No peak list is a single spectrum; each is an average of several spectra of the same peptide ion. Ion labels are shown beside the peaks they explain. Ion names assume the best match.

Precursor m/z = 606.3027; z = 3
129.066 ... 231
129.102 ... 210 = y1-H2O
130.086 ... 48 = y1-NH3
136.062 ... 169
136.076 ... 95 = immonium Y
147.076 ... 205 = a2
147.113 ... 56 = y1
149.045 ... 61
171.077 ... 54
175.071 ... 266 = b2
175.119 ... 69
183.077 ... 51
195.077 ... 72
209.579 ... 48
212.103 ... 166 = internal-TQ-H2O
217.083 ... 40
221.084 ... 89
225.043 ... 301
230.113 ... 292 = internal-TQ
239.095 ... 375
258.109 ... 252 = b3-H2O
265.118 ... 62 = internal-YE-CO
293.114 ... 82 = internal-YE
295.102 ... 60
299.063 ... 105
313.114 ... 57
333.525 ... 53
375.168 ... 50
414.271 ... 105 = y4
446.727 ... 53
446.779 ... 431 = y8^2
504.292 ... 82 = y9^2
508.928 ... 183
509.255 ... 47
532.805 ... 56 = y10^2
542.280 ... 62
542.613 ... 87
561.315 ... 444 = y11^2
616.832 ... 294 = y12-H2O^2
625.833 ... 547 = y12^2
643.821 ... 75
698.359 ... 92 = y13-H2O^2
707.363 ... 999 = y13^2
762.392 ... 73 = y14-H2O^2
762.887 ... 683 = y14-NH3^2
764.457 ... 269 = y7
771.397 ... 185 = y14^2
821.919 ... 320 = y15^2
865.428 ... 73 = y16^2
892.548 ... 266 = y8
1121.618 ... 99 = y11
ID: SSTQYEGGN[+0.9840]KGHRPAVK [99%]
Elemental formula: C76H121N25O27
Theoretical neutral mass: 1815.8864 Da
Explained intensity: 74%
Bond coverage: 12 of 16
Protein match: Glutamine synthetase (glnA, P0A9C5)
Location: 161-177
Organism: Escherichia coli

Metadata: Sampled organism(s): Escherichia coli. Ions fragmented via HCD.